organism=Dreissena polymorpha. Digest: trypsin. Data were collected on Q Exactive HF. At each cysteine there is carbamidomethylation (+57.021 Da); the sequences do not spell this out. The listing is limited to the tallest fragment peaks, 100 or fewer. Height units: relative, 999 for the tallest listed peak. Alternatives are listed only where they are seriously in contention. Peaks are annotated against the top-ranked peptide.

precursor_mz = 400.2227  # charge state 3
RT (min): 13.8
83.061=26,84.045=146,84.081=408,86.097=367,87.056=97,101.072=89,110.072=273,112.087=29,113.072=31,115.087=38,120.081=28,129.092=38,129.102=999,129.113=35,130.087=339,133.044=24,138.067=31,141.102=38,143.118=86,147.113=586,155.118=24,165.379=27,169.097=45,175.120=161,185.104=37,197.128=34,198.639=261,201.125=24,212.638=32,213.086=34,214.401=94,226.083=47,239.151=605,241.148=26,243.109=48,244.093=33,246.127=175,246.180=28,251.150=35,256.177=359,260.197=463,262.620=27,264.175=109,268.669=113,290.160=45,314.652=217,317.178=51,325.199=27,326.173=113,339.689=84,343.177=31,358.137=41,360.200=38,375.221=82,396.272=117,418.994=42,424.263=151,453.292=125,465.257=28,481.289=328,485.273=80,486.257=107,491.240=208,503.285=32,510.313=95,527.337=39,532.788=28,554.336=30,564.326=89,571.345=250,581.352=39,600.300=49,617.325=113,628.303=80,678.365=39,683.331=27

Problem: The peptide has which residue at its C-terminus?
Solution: Lysine [K].

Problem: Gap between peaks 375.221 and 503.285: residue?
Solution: It works out to 128.064, which fits glutamine (Q) (residue mass 128.059).

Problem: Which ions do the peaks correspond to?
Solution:
imm Q-NH3 84.045
imm K-NH3 84.081
imm L/I 86.097
imm N 87.056
imm Q 101.072
imm R-NH3 112.087
b_2-NH3++ 120.081
y_1-H2O 129.102
imm R 129.113
y_1-NH3 130.087
int. PA-CO 141.102
y_1 147.113
int. PA 169.097
b_4++ 212.638
b_2-NH3 239.151
b_5++ 241.148
int. NQ 243.109
int. QD 244.093
b_2 256.177
y_2 260.197
int. RPA 325.199
b_7-H2O++ 339.689
int. NQD 358.137
y_3 375.221
a_4 396.272
b_4 424.263
a_5 453.292
b_5 481.289
y_4-H2O 485.273
y_4-NH3 486.257
y_4 503.285
b_6-H2O 564.326
y_5-NH3 600.300
y_5 617.325
b_7-H2O 678.365

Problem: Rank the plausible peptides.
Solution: VRPAGTNQDIK (firm)

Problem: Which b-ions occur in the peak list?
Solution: b2, b4 and b5.

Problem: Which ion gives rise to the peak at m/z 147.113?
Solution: The peak at m/z 147.113 is the ion y_1, which here means the last residue (K), charge 1+.

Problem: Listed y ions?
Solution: y1, y2, y3, y4 and y5.